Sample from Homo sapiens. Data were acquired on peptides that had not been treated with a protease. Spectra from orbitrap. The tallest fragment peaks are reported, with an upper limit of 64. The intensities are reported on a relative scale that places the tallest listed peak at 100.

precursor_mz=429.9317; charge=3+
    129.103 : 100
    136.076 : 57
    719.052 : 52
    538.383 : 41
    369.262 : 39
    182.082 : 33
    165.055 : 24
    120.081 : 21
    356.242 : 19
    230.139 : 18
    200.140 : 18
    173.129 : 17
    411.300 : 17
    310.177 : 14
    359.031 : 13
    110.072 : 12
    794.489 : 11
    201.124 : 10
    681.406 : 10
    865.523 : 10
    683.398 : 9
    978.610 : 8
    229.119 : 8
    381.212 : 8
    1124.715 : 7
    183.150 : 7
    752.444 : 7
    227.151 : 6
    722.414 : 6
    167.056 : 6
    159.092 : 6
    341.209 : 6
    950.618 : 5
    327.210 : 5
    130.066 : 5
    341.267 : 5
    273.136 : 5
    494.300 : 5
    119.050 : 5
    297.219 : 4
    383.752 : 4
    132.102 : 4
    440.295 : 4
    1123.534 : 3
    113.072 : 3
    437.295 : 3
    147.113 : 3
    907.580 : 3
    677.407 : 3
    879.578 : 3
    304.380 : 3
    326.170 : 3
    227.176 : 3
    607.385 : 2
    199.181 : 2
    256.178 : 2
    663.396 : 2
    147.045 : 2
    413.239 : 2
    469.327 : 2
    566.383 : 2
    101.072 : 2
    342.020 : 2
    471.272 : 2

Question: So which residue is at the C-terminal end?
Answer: Tyrosine (Y).

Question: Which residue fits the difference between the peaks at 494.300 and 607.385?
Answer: The residue matching the gap of 113.085 is leucine or isoleucine (L/I), residue mass 113.084.

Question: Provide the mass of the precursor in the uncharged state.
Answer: Multiplying (m/z − 1.00728) by 3 gives a neutral mass of 1286.773 Da.

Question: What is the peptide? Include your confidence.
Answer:
1. RAKPIDLLAKY (0.99)

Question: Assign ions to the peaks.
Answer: 136.076 [Imm-Y], 538.383 [a5], 182.082 [y1], 356.242 [b3], 310.177 [y2], 794.489 [b7], 681.406 [b6], 978.610 [b9], 381.212 [y3], 227.151 [b4++], 722.414 [y6], 341.209 [b6++], 950.618 [a9], 494.300 [y4], 907.580 [b8], 879.578 [a8], 326.170 [internal PID], 607.385 [y5], 663.396 [b6-H2O], 413.239 [internal DLLA], 566.383 [b5]